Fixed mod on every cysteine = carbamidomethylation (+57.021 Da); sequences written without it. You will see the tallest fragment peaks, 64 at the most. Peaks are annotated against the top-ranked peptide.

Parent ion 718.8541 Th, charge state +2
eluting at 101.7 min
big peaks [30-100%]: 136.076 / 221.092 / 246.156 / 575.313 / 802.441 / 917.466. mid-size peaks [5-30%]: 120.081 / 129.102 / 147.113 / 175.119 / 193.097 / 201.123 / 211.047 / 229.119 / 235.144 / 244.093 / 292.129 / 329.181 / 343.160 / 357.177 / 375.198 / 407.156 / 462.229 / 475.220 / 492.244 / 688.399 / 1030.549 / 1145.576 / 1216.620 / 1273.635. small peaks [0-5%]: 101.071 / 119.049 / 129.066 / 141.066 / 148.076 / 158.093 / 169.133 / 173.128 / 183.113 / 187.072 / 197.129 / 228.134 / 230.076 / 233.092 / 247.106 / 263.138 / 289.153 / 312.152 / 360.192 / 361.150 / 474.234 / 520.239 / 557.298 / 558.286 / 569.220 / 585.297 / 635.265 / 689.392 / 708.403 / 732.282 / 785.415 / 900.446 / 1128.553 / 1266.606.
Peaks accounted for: 175.119 -> y1; 246.156 -> y2; 375.198 -> y3; 462.229 -> y4; 575.313 -> y5; 688.399 -> y6; 802.441 -> y7; 917.466 -> y8; 1030.549 -> y9; 1145.576 -> y10; 1216.620 -> y11; 1273.635 -> y12; 221.092 -> b2; 292.129 -> b3; 407.156 -> b4; 520.239 -> b5; 635.265 -> b6; 158.093 -> y1-NH3; 557.298 -> y5-H2O; 558.286 -> y5-NH3; 785.415 -> y7-NH3; 900.446 -> y8-NH3; 1128.553 -> y10-NH3; 732.282 -> b7-NH3; 193.097 -> a2; 492.244 -> a5; 101.071 -> int GA-CO; 129.066 -> int GA; 173.128 -> int LS-CO; 183.113 -> int LS-H2O; 187.072 -> int AD; 201.123 -> int LS; 228.134 -> int NI; 229.119 -> int DL; 230.076 -> int DN; 244.093 -> int GAD; 343.160 -> int LDN; 357.177 -> int GADL; 136.076 -> Y immonium
Suggested sequence: YGADLDNILSEAR
Estimated confidence: high
Monoisotopic mass: 1435.6943 Da
Matched intensity: 87%
Residues whose order the peaks leave open: none

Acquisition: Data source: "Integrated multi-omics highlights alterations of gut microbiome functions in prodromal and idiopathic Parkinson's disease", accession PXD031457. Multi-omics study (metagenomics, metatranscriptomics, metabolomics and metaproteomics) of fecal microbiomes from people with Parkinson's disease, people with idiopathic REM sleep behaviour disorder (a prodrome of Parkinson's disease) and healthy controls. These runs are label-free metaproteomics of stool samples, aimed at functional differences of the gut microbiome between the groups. Sample details: organism: human gut metagenome; material: feces; clinical group: idiopathic REM sleep behaviour disorder. The proteins had been digested by trypsin. Instrument = Q Exactive HF.